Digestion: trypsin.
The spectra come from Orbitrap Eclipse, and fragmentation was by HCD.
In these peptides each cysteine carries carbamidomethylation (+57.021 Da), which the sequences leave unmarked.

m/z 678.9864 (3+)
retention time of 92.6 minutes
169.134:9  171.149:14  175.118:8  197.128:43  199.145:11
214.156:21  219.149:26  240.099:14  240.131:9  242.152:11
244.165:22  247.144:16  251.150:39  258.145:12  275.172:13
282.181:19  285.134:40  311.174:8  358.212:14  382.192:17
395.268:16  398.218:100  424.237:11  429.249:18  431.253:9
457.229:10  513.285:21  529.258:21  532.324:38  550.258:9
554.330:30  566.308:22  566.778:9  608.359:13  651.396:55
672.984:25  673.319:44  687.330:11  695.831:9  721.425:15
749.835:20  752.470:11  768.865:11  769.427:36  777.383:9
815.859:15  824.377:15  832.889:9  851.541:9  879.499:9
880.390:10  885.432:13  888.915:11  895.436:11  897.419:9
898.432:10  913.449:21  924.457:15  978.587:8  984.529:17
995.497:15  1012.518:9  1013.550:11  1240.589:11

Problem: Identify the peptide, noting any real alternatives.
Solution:
- QLEQEQFHAFEEMIQK (0.99)

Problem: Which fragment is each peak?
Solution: 275.17 [y(2)], 777.38 [y(6)], 924.46 [y(7)], 995.50 [y(8)], 566.78 [y(9)^2], 768.87 [y(12)^2], 832.89 [y(13)^2], 897.42 [y(14)^2], 242.15 [b(2)], 258.15 [y(2)-17], 695.83 [y(11)-17^2], 824.38 [y(13)-17^2], 888.92 [y(14)-17^2], 1240.59 [b(10)-18], 749.84 [b(12)-18^2], 815.86 [b(13)-17^2], 214.16 [a(2)], 672.98 [precursor-18^3], 673.32 [precursor-17^3]
Apparently also in the isolation window: IMHFPTWVDLKGEDSVPDTVHHVVVPVNPK (5+), giving 244.17 [y(2)], 358.21 [y(3)], 382.19 [b(3)], 529.26 [b(4)], 554.33 [y(5)], 752.47 [y(7)], 851.54 [y(8)], 913.45 [b(7)], 1012.52 [b(8)]